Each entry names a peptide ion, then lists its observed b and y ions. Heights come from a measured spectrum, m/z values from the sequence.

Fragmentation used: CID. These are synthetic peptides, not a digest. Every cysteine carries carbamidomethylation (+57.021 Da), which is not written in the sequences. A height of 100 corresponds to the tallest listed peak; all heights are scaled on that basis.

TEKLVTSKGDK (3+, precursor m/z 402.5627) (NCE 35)
(488.295 100) (y9++)
(530.288 100) (b10++)
(231.098 20) (b2)
(319.161 20) (y3)
(424.248 20) (y8++)

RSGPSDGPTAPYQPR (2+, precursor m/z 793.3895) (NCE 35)
(986.505 100) (y9)
(600.274 81) (b6)
(926.433 7) (b10)
(1314.607 7) (b13)
(660.346 4) (y5)
(731.383 3) (y6)
(1429.671 3) (y14)
(643.312 2) (y12++)
(657.295 2) (b7)
(929.484 2) (y8)
(1186.549 2) (b12)
(1342.639 2) (y13)
(272.172 1) (y2)
(485.247 1) (b5)
(855.396 1) (b9)
(1101.532 1) (y10)
(1411.660 1) (b14)

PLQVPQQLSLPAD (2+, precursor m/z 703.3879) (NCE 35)
(1104.641 100) (b10)
(302.135 54) (y3)
(968.505 31) (y9)
(904.525 28) (b8)
(438.271 19) (b4)
(991.557 19) (b9)
(615.335 17) (y6)
(791.441 15) (b7)
(415.219 13) (y4)
(502.251 13) (y5)
(663.382 9) (b6)
(339.203 6) (b3)
(743.393 3) (y7)
(1201.694 3) (b11)
(535.324 2) (b5)
(1067.573 2) (y10)
(871.452 1) (y8)

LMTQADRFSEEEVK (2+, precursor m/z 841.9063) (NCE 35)
(1437.631 100) (b12)
(1438.681 94) (y12)
(1179.546 60) (b10)
(719.844 55) (y12++)
(1023.511 54) (y8)
(1536.700 54) (b13)
(720.341 41) (y6)
(1308.589 41) (b11)
(504.266 25) (y4)
(654.798 22) (b11++)
(963.472 20) (b8)
(816.403 19) (b7)
(1050.504 18) (b9)
(660.302 15) (b6)
(785.364 13) (y13++)
(246.181 12) (y2)
(867.409 11) (y7)
(1209.575 8) (y10)
(375.224 7) (y3)
(590.277 7) (b10++)
(1138.537 7) (y9)
(633.309 6) (y5)
(768.854 6) (b13++)
(346.180 5) (b3)
(669.320 5) (y11++)
(512.259 4) (y8++)
(545.275 4) (b5)
(474.238 2) (b4)
(525.755 2) (b9++)
(605.291 2) (y10++)
(1337.633 2) (y11)
(245.132 1) (b2)
(482.239 1) (b8++)

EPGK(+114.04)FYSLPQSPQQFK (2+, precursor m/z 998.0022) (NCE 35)
(959.495 100) (y8)
(1159.611 22) (y10)
(884.954 19) (y14++)
(647.351 16) (y5)
(1322.674 13) (y11)
(1469.742 13) (y12)
(734.383 11) (y6)
(1072.579 11) (y9)
(1036.510 10) (b8)
(933.481 6) (y15++)
(673.330 5) (b5)
(735.375 3) (y12++)
(836.394 2) (b6)
(923.426 2) (b7)
(924.949 2) (b15++)
(1348.653 2) (b11)
(422.240 1) (y3)
(856.444 1) (y13++)
(862.442 1) (y7)
(1261.621 1) (b10)

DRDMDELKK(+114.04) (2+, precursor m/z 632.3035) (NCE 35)
(1003.451 100) (b8)
(574.790 92) (y8++)
(261.156 56) (y1)
(762.272 45) (b6)
(875.356 42) (b7)
(502.335 37) (y3)
(389.251 30) (y2)
(518.203 26) (b4)
(387.162 12) (b3)
(877.445 9) (y6)
(272.135 6) (b2)
(992.472 6) (y7)
(746.404 4) (y5)

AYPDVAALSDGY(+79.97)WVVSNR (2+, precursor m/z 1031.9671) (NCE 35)
(1262.520 100) (y10)
(914.917 92) (y16++)
(376.194 38) (y3)
(801.414 37) (b8)
(1060.495 36) (b11)
(1175.488 36) (y9)
(1375.604 36) (y11)
(1687.740 35) (b15)
(1446.641 33) (y12)
(760.410 32) (y6)
(475.262 30) (y4)
(1003.473 25) (b10)
(1517.678 25) (y13)
(1588.672 20) (b14)
(688.330 18) (b7)
(1303.524 17) (b12)
(574.331 15) (y5)
(888.446 14) (b9)
(1489.604 14) (b13)
(617.293 12) (b6)
(996.449 9) (y17++)
(546.256 6) (b5)
(808.877 6) (y14++)
(1616.747 6) (y14)
(1774.772 3) (b16)
(447.187 2) (b4)
(759.343 2) (y13++)
(866.391 2) (y15++)
(588.248 1) (y9++)
(631.764 1) (y10++)
(723.824 1) (y12++)
(1828.827 1) (y16)
(1888.815 1) (b17)

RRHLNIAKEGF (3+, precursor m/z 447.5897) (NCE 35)
(495.309 100) (b8++)
(559.831 35) (b9++)
(431.262 30) (b7++)
(551.282 27) (y5)
(588.341 27) (b10++)
(166.086 23) (y1)
(223.108 18) (y2)
(339.201 8) (b5++)
(514.780 8) (y9++)
(395.743 7) (b6++)
(313.210 5) (b2)
(480.245 4) (y4)
(664.366 4) (y6)
(778.409 4) (y7)
(225.638 2) (b3++)
(240.626 2) (y4++)
(352.150 2) (y3)
(389.708 2) (y7++)
(282.180 1) (b4++)
(332.687 1) (y6++)
(592.830 1) (y10++)
(677.395 1) (b5)

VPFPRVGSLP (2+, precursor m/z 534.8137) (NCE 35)
(485.279 100) (y9++)
(725.430 41) (y7)
(477.282 31) (b9++)
(953.557 29) (b9)
(872.499 26) (y8)
(436.753 12) (y8++)
(344.197 10) (b3)
(420.740 9) (b8++)
(197.128 8) (b2)
(229.155 4) (y2)
(441.250 4) (b4)
(628.378 4) (y6)
(969.552 4) (y9)
(472.277 3) (y5)
(840.473 3) (b8)
(316.187 2) (y3)
(314.692 1) (y6++)
(696.419 1) (b6)
(753.441 1) (b7)